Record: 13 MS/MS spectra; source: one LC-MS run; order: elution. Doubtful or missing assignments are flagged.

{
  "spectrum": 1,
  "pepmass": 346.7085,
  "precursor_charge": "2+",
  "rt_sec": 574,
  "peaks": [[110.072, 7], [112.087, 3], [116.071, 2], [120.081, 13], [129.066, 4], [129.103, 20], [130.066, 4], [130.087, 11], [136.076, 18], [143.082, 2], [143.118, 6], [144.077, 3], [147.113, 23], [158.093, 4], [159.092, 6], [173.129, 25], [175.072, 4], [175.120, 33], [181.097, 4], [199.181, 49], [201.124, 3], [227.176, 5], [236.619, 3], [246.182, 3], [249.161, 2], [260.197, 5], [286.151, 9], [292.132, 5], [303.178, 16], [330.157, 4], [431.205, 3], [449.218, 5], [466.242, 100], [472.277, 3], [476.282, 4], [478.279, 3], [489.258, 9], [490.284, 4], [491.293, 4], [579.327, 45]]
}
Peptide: unidentified

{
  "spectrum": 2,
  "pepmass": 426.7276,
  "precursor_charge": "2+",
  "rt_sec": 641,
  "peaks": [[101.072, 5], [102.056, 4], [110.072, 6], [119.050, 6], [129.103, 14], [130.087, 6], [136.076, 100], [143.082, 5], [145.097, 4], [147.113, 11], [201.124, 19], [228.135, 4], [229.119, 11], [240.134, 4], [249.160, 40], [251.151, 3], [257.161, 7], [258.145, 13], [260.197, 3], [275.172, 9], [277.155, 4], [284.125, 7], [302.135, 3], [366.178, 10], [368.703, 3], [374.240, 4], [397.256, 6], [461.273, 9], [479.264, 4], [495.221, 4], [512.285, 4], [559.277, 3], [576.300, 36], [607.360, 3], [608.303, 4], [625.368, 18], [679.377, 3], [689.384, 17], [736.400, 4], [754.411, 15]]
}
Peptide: YLDSVQK [fairly confident]
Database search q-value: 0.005; Stretches of unproven order: none
Peak labels:
| m/z | ion |
|---|---|
| 147.113 | y1+ |
| 275.172 | y2+ |
| 374.240 | y3+ |
| 461.273 | y4+ |
| 576.300 | y5+ |
| 689.384 | y6+ |
| 277.155 | b2+ |
| 129.103 | y1-H2O+ |
| 130.087 | y1-NH3+ |
| 257.161 | y2-H2O+ |
| 258.145 | y2-NH3+ |
| 559.277 | y5-NH3+ |
| 249.160 | a2+ |
| 201.124 | internal LD-CO |
| 228.135 | internal VQ |
| 229.119 | internal LD |
| 284.125 | internal DSV-H2O |
| 302.135 | internal DSV |
| 101.072 | imm(Q) |
| 136.076 | imm(Y) |

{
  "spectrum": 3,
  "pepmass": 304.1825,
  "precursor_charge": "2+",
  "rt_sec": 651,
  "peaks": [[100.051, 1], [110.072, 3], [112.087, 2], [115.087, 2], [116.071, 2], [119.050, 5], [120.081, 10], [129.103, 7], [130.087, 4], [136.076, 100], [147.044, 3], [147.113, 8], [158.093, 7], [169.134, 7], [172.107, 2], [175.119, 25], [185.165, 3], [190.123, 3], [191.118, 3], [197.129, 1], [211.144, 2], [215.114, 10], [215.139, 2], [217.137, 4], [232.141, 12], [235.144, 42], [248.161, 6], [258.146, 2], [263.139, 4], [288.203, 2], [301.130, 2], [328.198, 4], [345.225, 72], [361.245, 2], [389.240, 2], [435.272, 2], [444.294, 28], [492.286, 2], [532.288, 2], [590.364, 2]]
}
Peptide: unassigned

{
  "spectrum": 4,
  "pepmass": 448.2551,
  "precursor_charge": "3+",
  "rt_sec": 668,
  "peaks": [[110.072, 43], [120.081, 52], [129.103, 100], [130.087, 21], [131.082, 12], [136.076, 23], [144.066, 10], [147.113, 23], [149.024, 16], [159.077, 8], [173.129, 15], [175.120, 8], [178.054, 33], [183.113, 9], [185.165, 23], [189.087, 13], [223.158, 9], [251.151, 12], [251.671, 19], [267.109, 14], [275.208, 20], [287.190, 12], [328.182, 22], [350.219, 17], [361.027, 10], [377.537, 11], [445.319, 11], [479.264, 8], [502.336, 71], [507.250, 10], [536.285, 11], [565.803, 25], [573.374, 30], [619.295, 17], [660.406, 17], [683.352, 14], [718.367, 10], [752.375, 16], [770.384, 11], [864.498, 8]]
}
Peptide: VLHEGFSAGGLKK [confident]
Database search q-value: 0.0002; Stretches of unproven order: V1-L2, G10-L11
Peak labels:
| m/z | ion |
|---|---|
| 147.113 | y1+ |
| 275.208 | y2+ |
| 445.319 | y4+ |
| 223.158 | y4++ |
| 502.336 | y5+ |
| 251.671 | y5++ |
| 573.374 | y6+ |
| 287.190 | y6++ |
| 660.406 | y7+ |
| 864.498 | y9+ |
| 565.803 | y11++ |
| 377.537 | y11+++ |
| 350.219 | b3+ |
| 479.264 | b4+ |
| 536.285 | b5+ |
| 683.352 | b6+ |
| 770.384 | b7+ |
| 129.103 | y1-H2O+ |
| 130.087 | y1-NH3+ |
| 752.375 | b7-H2O+ |
| 185.165 | a2+ |
| 131.082 | internal SA-CO |
| 159.077 | internal SA |
| 251.151 | internal LH |
| 267.109 | internal HE |
| 110.072 | imm(H) |
| 120.081 | imm(F) |

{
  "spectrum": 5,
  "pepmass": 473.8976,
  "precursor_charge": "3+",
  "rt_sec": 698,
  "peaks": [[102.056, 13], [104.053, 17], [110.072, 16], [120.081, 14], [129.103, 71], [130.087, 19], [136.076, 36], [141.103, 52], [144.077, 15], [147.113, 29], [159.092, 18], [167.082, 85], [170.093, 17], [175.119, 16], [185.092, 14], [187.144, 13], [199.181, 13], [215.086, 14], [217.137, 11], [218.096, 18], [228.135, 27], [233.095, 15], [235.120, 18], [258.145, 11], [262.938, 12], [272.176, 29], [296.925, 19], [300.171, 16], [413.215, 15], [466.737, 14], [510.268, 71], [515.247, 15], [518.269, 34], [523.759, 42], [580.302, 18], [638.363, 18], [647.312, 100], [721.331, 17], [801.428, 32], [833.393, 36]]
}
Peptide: EMINMYKPHEK [confident]
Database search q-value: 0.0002; Stretches of unproven order: E1-M2, H9-E10
Peak labels:
| m/z | ion |
|---|---|
| 147.113 | y1+ |
| 413.215 | y3+ |
| 510.268 | y4+ |
| 638.363 | y5+ |
| 801.428 | y6+ |
| 466.737 | y7++ |
| 523.759 | y8++ |
| 580.302 | y9++ |
| 129.103 | y1-H2O+ |
| 130.087 | y1-NH3+ |
| 258.145 | y2-H2O+ |
| 515.247 | y8-NH3++ |
| 102.056 | a1+ |
| 233.095 | a2+ |
| 104.053 | imm(M) |
| 110.072 | imm(H) |
| 136.076 | imm(Y) |

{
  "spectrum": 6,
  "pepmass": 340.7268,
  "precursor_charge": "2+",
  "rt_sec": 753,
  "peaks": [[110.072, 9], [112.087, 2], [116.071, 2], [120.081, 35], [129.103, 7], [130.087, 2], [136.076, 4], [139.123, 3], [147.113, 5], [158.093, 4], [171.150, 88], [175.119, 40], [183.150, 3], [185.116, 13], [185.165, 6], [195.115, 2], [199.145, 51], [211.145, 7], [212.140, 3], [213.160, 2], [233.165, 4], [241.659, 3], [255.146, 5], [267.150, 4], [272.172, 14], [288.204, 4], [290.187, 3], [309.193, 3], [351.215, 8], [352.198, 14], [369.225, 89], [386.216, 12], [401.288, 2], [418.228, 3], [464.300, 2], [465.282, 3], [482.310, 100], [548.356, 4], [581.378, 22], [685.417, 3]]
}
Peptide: not identified

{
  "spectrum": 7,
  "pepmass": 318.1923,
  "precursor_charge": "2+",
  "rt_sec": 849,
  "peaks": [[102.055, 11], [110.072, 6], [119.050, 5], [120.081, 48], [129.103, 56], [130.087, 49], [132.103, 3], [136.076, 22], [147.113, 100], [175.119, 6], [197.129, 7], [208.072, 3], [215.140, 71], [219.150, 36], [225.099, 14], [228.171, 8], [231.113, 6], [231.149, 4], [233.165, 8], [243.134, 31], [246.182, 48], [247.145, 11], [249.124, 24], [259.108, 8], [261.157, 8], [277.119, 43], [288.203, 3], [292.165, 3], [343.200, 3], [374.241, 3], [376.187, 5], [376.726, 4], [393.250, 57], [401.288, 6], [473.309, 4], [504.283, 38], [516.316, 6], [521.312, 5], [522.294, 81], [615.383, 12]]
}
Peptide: no confident match

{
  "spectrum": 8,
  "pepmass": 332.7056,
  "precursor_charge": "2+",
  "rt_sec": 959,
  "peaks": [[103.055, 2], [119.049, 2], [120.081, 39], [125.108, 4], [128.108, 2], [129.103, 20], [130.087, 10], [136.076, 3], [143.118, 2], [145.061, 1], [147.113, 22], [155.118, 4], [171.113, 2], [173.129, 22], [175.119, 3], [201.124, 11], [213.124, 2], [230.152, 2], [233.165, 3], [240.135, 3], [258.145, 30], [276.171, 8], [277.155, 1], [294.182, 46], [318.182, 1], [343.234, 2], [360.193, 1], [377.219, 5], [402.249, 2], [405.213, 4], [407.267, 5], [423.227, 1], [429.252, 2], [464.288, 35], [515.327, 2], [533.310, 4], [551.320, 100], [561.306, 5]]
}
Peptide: none found

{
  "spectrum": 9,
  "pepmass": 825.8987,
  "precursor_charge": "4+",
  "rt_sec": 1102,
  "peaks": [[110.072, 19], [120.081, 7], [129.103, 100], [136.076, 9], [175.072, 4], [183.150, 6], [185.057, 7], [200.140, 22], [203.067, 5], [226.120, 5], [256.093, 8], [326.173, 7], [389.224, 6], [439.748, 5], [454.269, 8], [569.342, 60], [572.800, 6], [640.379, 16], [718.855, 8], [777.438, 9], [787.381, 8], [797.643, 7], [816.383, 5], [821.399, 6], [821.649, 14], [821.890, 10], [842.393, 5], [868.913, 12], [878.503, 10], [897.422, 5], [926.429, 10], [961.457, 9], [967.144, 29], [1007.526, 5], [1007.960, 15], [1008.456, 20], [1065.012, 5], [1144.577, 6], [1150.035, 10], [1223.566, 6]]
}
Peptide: DSAKPLDKFGNIYDYHYEHETHAPLSPR [confident]
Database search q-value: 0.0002; Stretches of unproven order: D1-S2, A3-K4, P5-K8, G10-I12, Y17-E18, P24-R28
Peak labels:
| m/z | ion |
|---|---|
| 569.342 | y5+ |
| 640.379 | y6+ |
| 777.438 | y7+ |
| 389.224 | y7++ |
| 439.748 | y8++ |
| 1007.526 | y9+ |
| 1144.577 | y10+ |
| 572.800 | y10++ |
| 718.855 | y12++ |
| 787.381 | y13++ |
| 868.913 | y14++ |
| 926.429 | y15++ |
| 1007.960 | y16++ |
| 1150.035 | y19++ |
| 1223.566 | y20++ |
| 967.144 | y24+++ |
| 203.067 | b2+ |
| 185.057 | b2-H2O+ |
| 256.093 | b3-H2O+ |
| 175.072 | a2+ |
| 821.399 | parent-H2O++++ |
| 821.649 | parent-NH3++++ |
| 200.140 | internal AK |
| 326.173 | internal PLD |
| 454.269 | internal KPLD |
| 110.072 | imm(H) |
| 120.081 | imm(F) |
| 136.076 | imm(Y) |
| 1008.456 | y16++ isotope |

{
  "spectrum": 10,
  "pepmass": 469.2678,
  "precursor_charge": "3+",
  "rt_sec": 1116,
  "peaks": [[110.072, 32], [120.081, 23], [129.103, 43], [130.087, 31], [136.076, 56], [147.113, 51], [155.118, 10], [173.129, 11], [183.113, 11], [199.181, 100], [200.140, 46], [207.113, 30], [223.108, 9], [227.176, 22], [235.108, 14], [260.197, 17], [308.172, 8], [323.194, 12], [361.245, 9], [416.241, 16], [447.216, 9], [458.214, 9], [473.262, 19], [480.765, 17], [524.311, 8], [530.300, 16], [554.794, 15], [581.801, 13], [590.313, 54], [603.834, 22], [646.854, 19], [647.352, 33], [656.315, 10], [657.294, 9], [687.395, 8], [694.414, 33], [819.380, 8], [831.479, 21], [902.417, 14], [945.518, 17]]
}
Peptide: LLAYNHGLYTLK [confident]
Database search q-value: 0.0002; Stretches of unproven order: G7-L8
Peak labels:
| m/z | ion |
|---|---|
| 147.113 | y1+ |
| 260.197 | y2+ |
| 361.245 | y3+ |
| 524.311 | y4+ |
| 694.414 | y6+ |
| 831.479 | y7+ |
| 416.241 | y7++ |
| 945.518 | y8+ |
| 473.262 | y8++ |
| 554.794 | y9++ |
| 590.313 | y10++ |
| 646.854 | y11++ |
| 227.176 | b2+ |
| 129.103 | y1-H2O+ |
| 130.087 | y1-NH3+ |
| 581.801 | y10-NH3++ |
| 199.181 | a2+ |
| 207.113 | internal AY-CO |
| 235.108 | internal AY |
| 308.172 | internal HGL |
| 110.072 | imm(H) |
| 136.076 | imm(Y) |

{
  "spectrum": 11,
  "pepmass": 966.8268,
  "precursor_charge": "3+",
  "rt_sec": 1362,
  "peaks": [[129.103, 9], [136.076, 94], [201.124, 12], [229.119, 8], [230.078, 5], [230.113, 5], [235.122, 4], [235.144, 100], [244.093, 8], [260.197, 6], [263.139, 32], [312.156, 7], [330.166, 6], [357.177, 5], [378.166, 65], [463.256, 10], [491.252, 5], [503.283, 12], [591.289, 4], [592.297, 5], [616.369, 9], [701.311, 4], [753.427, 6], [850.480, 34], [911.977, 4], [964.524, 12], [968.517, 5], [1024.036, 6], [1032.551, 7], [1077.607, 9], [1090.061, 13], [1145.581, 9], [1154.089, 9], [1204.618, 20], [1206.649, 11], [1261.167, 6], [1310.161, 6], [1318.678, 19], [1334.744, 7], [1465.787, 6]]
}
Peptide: YVDLTQDQIDELMKELNPHLNELK [confident]
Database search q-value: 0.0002; Stretches of unproven order: Y1-V2, D10-L12, N21-E22, L23-K24
Peak labels:
| m/z | ion |
|---|---|
| 260.197 | y2+ |
| 503.283 | y4+ |
| 616.369 | y5+ |
| 753.427 | y6+ |
| 850.480 | y7+ |
| 964.524 | y8+ |
| 1077.607 | y9+ |
| 1206.649 | y10+ |
| 1334.744 | y11+ |
| 1465.787 | y12+ |
| 911.977 | y15++ |
| 968.517 | y16++ |
| 1032.551 | y17++ |
| 1090.061 | y18++ |
| 1154.089 | y19++ |
| 1204.618 | y20++ |
| 1261.167 | y21++ |
| 1318.678 | y22++ |
| 263.139 | b2+ |
| 378.166 | b3+ |
| 491.252 | b4+ |
| 592.297 | b5+ |
| 129.103 | y1-H2O+ |
| 1024.036 | y17-NH3++ |
| 1145.581 | y19-NH3++ |
| 1310.161 | y22-NH3++ |
| 235.144 | a2+ |
| 463.256 | a4+ |
| 201.124 | internal DL-CO |
| 229.119 | internal DL |
| 230.113 | internal TQ |
| 244.093 | internal QD |
| 312.156 | internal DLT-H2O |
| 330.166 | internal DLT |
| 357.177 | internal DQI |
| 591.289 | internal PHLNE |
| 136.076 | imm(Y) |

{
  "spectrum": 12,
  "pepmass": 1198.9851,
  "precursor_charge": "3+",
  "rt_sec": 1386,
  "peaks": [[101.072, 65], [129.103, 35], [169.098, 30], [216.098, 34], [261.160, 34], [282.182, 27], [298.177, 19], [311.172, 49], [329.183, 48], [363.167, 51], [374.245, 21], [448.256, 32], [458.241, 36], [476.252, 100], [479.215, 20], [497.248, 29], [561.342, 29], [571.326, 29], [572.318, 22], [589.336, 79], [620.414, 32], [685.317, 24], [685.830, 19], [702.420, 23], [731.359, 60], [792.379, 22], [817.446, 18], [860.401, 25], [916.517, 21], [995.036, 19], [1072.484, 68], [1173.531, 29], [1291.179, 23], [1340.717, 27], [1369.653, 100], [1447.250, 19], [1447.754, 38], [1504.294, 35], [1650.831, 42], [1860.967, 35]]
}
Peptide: ISQFLIDVVDSYIIKPIPALPVTPDEPHHNNI [fairly confident]
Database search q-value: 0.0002; Stretches of unproven order: I1-Q3, V9-I14, P16-I17, P18-L20, P21-V22, P24-D25, P27-H28, H29-I32
Peak labels:
| m/z | ion |
|---|---|
| 497.248 | y4+ |
| 731.359 | y6+ |
| 860.401 | y7+ |
| 1072.484 | y9+ |
| 1173.531 | y10+ |
| 1369.653 | y12+ |
| 1650.831 | y15+ |
| 1860.967 | y17+ |
| 995.036 | y18++ |
| 1447.250 | y26++ |
| 329.183 | b3+ |
| 476.252 | b4+ |
| 589.336 | b5+ |
| 702.420 | b6+ |
| 817.446 | b7+ |
| 916.517 | b8+ |
| 479.215 | y8-H2O++ |
| 311.172 | b3-H2O+ |
| 458.241 | b4-H2O+ |
| 571.326 | b5-H2O+ |
| 448.256 | a4+ |
| 561.342 | a5+ |
| 169.098 | internal PA |
| 216.098 | internal SQ |
| 261.160 | internal FL |
| 282.182 | internal IPA |
| 298.177 | internal PVT |
| 363.167 | internal SQF |
| 374.245 | internal FLI |
| 101.072 | imm(Q) |
| 1447.754 | y26++ isotope |

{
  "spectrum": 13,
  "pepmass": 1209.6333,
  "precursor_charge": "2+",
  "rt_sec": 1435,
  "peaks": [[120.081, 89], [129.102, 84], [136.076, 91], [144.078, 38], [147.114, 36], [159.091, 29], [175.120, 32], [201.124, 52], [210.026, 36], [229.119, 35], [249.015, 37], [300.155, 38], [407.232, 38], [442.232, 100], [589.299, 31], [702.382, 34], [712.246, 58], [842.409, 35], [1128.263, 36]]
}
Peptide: DLAAAFIFIDTWVLSSNFPYK [fairly confident]
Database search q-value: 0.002; Stretches of unproven order: D1-L2, F8-L14, S15-F18, P19-Y20
Peak labels:
| m/z | ion |
|---|---|
| 147.114 | y1+ |
| 407.232 | y3+ |
| 842.409 | y7+ |
| 229.119 | b2+ |
| 300.155 | b3+ |
| 442.232 | b5+ |
| 589.299 | b6+ |
| 702.382 | b7+ |
| 129.102 | y1-H2O+ |
| 201.124 | a2+ |
| 120.081 | imm(F) |
| 136.076 | imm(Y) |
| 159.091 | imm(W) |

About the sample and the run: The sample is from Plasmodium falciparum 3D7. The sample was digested using trypsin. Run on Q Exactive Plus.